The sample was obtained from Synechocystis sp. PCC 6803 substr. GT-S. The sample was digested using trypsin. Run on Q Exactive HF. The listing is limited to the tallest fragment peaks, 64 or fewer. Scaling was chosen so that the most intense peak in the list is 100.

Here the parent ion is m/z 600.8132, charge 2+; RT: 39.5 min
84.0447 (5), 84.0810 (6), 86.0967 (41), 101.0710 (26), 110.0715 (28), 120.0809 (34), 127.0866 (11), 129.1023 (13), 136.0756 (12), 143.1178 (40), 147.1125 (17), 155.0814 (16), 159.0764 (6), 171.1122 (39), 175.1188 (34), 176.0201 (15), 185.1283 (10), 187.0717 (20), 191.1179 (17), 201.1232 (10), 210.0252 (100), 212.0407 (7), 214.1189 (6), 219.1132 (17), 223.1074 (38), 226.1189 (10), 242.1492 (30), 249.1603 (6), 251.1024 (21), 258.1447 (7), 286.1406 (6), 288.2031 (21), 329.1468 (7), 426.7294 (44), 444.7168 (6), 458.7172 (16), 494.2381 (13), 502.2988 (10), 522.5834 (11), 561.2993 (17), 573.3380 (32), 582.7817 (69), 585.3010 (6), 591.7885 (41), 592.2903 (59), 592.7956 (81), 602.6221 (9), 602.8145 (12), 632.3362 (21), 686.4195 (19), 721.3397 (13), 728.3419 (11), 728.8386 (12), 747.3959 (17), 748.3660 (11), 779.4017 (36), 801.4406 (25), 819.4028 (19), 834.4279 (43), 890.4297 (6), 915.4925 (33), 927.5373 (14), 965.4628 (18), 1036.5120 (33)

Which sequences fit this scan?
- ADVNDLANLQK 0.99

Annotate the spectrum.
- Q-NH3 immonium, 84.0447
- K-NH3 immonium, 84.0810
- L/I immonium, 86.0967
- Q immonium, 101.0710
- y1-H2O, 129.1023
- y1, 147.1125
- a2, 159.0764
- b2, 187.0717
- a3, 258.1447
- b3, 286.1406
- internal DVN, 329.1468
- y4, 502.2988
- y5, 573.3380
- y6, 686.4195
- y7, 801.4406
- y8, 915.4925
- b10-H2O, 1036.5120

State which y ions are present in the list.
y1, y4, y5, y6, y7 and y8.

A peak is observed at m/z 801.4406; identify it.
The signal at m/z 801.4406 is annotated y7: the last 7 residues (DLANLQK), charge 1+.

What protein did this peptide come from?
CDP-glucose-4,6-dehydratase (rfbG, P72886), residues 65 to 75.

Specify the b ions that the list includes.
b2 and b3.